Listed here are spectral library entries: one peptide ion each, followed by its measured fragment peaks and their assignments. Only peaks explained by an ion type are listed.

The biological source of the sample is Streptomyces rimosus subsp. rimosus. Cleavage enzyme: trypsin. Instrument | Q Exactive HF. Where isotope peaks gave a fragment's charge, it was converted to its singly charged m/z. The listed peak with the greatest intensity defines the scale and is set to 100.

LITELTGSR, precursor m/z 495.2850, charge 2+
74.061 <7> [immonium T]
84.045 <6> [immonium E-18]
86.097 <100> [immonium L/I]
102.056 <3> [immonium E]
175.119 <11> [y1]
187.144 <3> [internal IT-28]
197.129 <4> [internal IT-18]
199.181 <56> [a2]
203.103 <5> [internal TE-28]
215.139 <5> [internal IT]
227.176 <13> [b2]
231.098 <8> [internal TE]
319.173 <4> [y3]
420.221 <12> [y4]
533.305 <20> [y5]
662.350 <11> [y6]
745.383 <5> [y7-18]
763.396 <70> [y7]
876.479 <4> [y8]
Confidence: 99%

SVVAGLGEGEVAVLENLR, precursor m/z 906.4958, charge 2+
143.118 <6> [internal VA-28]
159.113 <14> [a2]
171.113 <9> [internal VA]
175.119 <11> [y1]
187.108 <28> [b2]
228.135 <10> [internal NL]
242.150 <6> [internal AGL]
286.177 <25> [b3]
339.202 <5> [b4-18]
386.242 <6> [a5]
396.227 <18> [b5-18]
402.247 <9> [y3]
414.238 <8> [b5]
531.291 <12> [y4]
644.374 <26> [y5]
743.444 <18> [y6]
814.480 <36> [y7]
913.551 <25> [y8]
1042.594 <10> [y9]
1099.614 <52> [y10]
1228.654 <24> [y11]
1285.678 <100> [y12]
1398.760 <19> [y13]
1455.784 <46> [y14]
1526.821 <27> [y15]
Confidence: 99%

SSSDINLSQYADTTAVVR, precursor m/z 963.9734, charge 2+
175.072 <11> [b2]
175.119 <49> [y1]
316.150 <15> [internal SDI]
377.131 <25> [b4]
646.395 <23> [y6]
761.427 <13> [y7]
832.455 <28> [y8]
995.517 <46> [y9]
1123.581 <31> [y10]
1210.609 <100> [y11]
1323.699 <34> [y12]
1437.740 <51> [y13]
Confidence: 99%